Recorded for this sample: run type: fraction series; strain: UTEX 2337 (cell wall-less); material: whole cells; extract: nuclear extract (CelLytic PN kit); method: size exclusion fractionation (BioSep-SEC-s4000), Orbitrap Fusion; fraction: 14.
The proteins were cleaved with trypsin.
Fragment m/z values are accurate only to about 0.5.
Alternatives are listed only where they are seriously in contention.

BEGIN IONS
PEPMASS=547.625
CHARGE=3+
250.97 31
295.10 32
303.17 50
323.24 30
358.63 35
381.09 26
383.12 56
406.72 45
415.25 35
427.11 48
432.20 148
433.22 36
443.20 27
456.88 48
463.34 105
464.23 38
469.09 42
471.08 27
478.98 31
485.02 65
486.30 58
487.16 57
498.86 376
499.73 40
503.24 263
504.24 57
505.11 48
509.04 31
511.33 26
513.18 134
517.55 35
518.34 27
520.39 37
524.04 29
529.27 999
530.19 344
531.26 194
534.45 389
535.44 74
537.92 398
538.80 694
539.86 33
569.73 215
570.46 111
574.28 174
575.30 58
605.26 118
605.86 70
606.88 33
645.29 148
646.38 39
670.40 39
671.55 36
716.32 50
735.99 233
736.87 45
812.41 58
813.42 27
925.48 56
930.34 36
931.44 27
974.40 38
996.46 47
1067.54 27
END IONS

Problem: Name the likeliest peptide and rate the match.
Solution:
- AVEELQAALAAAAEQR	99%

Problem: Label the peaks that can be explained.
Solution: 303.17 = y2; 432.20 = y3; 433.22 = y3 iso1; 463.34 = b9++; 498.86 = b10++; 503.24 = y4; 504.24 = y4 iso1; 534.45 = b11++; 569.73 = b12++; 574.28 = y5; 575.30 = y5 iso1; 605.26 = b13++; 645.29 = y6; 646.38 = y6 iso1; 670.40 = b6; 716.32 = y7; 735.99 = y14++; 812.41 = b8; 813.42 = b8 iso1; 925.48 = b9; 996.46 = b10; 1067.54 = b11

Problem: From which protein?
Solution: NUA/TPR/MLP1-2-like domain-containing protein (CHLRE_11g468356v5, A0A2K3D847), residues 86 to 101.